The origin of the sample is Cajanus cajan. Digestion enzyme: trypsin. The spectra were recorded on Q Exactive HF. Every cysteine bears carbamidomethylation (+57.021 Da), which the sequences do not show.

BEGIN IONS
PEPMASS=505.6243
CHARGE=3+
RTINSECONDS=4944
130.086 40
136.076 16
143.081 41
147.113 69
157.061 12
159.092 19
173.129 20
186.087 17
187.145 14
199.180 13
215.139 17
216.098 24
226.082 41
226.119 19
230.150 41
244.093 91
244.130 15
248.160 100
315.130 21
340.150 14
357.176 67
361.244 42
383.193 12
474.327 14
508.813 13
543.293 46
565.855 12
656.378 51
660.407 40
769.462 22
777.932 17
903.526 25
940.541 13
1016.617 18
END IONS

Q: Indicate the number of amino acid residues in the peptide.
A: 13 residues long.

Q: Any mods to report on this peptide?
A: No modifications to list.

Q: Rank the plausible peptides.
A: AANELLDKWIITK (confidence 99%)

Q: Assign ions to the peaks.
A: 130.09 = y1-NH3 | 143.08 = b2 | 147.11 = y1 | 159.09 = imm(W) | 186.09 = int AN | 187.15 = int IT-CO | 215.14 = int IT | 216.10 = int NE-CO | 226.08 = int NE-H2O | 230.15 = y2-H2O | 244.09 = int NE | 244.13 = int DK | 248.16 = y2 | 315.13 = int ANE | 357.18 = int NEL | 361.24 = y3 | 474.33 = y4 | 508.81 = y8++ | 543.29 = int LDKW | 660.41 = y5 | 903.53 = y7 | 1016.62 = y8